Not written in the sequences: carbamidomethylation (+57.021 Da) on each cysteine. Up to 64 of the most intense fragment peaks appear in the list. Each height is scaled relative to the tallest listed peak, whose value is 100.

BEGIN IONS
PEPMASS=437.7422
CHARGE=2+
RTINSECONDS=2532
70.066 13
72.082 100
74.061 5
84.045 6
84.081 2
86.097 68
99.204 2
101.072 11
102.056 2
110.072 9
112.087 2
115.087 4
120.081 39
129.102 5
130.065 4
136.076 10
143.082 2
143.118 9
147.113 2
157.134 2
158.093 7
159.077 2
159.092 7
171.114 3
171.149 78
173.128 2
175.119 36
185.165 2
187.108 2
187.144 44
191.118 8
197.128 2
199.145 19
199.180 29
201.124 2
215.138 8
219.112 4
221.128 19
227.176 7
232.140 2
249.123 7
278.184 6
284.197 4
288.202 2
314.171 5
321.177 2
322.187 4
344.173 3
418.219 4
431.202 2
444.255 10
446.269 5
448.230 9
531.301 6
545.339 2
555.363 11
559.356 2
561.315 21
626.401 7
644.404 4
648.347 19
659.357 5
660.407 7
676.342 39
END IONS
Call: VVDLSWR, confident, 98%
Chemical formula: C40H63N11O11
Calculated monoisotopic mass: 873.4709 Da
Precursor error: -1.1 ppm
Matched intensity: 52%
Backbone bonds with an ion: 4 of 6
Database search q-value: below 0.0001
Protein match: Methionine synthase (metH, Q0RU92)
Neutral mass: 873.470 Da
Fragment annotation:
72.082,imm. V
86.097,imm. L/I
112.087,imm. R-NH3
158.093,y_1-NH3
159.092,imm. W
171.149,a_2
173.128,int LS-CO
175.119,y_1
199.145,b_2
201.124,int LS
314.171,b_3
344.173,y_2-NH3
431.202,y_3-NH3
448.230,y_3
561.315,y_4
676.342,y_5

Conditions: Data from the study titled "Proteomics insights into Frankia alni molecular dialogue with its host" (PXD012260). Source organism: Frankia alni ACN14a. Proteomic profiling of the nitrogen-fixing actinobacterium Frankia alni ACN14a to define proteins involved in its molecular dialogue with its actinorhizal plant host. The sample: strain: ACN14a. The protein sample was treated with trypsin for digestion. The mass spectrometer used for acquisition was Q Exactive.